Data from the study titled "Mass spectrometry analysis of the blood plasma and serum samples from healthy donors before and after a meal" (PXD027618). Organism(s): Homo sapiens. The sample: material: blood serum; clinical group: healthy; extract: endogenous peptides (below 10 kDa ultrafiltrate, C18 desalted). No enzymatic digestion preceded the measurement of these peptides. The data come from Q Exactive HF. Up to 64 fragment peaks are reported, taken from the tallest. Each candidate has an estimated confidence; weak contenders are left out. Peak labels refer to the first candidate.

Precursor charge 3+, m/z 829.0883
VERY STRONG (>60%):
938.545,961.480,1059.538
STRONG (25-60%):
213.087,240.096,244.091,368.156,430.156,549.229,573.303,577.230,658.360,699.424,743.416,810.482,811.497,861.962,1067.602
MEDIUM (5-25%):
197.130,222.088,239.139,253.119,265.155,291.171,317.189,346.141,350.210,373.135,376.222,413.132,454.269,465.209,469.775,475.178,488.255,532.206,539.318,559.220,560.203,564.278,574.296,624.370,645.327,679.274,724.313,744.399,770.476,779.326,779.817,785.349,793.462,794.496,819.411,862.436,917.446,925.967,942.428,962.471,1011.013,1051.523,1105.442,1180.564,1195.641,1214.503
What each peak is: 699.424 -> y6, 350.210 -> y6 2+, 938.545 -> y9, 469.775 -> y9 2+, 1067.602 -> y10, 925.967 -> y17 2+, 961.480 -> y18 2+, 1011.013 -> y19 2+, 1059.538 -> y20 2+, 240.096 -> b2, 368.156 -> b3, 465.209 -> b4, 564.278 -> b5, 917.446 -> y17-NH3 2+, 222.088 -> b2-H2O
Possible peptides:
- [Gln->pyro-Glu]-QQQPVAQSYGGYKEPAAPVSIQR 0.90
Mods: cyclisation to pyroglutamate on the N-terminus | Molecular formula: C110H169N31O35 | Theoretical neutral mass: 2484.2397 Da | Share of listed intensity explained: 36% | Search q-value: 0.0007 | Precursor neutral mass: 2484.243 Da | Residues the ladder does not order: Q1-Q2, Q7-K13, P15-A17, P18-R23